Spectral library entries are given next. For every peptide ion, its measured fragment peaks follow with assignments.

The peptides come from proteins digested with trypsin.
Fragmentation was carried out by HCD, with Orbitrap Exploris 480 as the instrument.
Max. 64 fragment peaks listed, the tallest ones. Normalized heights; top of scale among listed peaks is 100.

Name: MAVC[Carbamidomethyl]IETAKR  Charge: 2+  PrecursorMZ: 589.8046
120.082	26	?
129.103	12	?
130.070	8	?
130.088	4	?
133.044	5	immonium C(cam)
143.119	8	?
147.115	13	?
152.829	3	?
161.283	3	?
168.534	3	?
175.091	37	a2
175.121	17	y1
203.086	72	b2
203.097	4	?
203.580	3	?
204.136	15	?
210.027	4	?
226.672	3	?
246.129	4	internal C[Carbamidomethyl]I-CO
260.108	11	internal VC[Carbamidomethyl]
274.124	5	internal C[Carbamidomethyl]I
302.155	17	b3
303.217	4	y2
318.180	5	?
331.146	4	internal AVC[Carbamidomethyl]
341.233	4	?
374.255	5	y3
439.234	21	y7++
448.224	4	?
475.304	19	y4
488.768	17	y8++
524.290	11	y9++
567.329	16	?
581.311	13	?
596.132	4	?
598.557	4	?
604.346	42	y5
686.403	4	?
714.401	16	?
717.430	45	y6
833.477	12	?
860.435	6	y7-NH3
861.464	10	?
877.463	100	y7
975.517	8	?
976.529	38	y8
1047.570	14	y9
Reliability: 0.99

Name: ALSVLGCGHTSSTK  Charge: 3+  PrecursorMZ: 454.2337
129.103	10	y1-H2O
130.087	7	y1-NH3
141.103	5	?
143.119	3	internal LG-CO
147.114	10	y1
157.135	100	a2
159.114	82	internal SV-CO
171.114	5	internal LG
185.130	27	b2
185.166	8	internal VL-CO
187.109	38	internal SV
201.124	3	internal LS
213.161	2	internal VL
248.162	4	y2
254.151	9	b3-H2O
254.187	2	?
272.162	6	b3
282.183	4	internal LSV-H2O
300.194	3	internal LSV
325.226	4	?
327.125	4	?
330.672	2	y6++
335.195	3	y3
353.220	3	b4-H2O
355.119	3	internal GCGH
359.182	5	y7++
410.686	6	y8++
421.679	2	?
422.227	8	y4
430.192	5	y9-H2O++
439.198	28	y9++
440.208	3	?
456.170	3	?
468.204	3	?
486.736	8	y10-H2O++
495.740	41	y10++
505.266	2	y5-H2O
523.276	16	y5
525.190	2	?
543.202	3	?
545.274	3	y11++
569.253	3	?
588.790	2	y12++
589.292	3	y12++ isotope
593.784	2	?
612.224	2	?
630.235	3	?
656.287	2	?
660.335	5	y6
713.271	3	?
717.357	10	y7
725.308	2	?
731.281	3	?
743.320	2	?
808.347	2	?
820.367	14	y8
826.354	3	?
841.368	3	?
844.367	2	?
859.378	9	y9-H2O
877.388	62	y9
954.450	2	?
972.463	7	y10-H2O
990.473	35	y10
Reliability: 0.99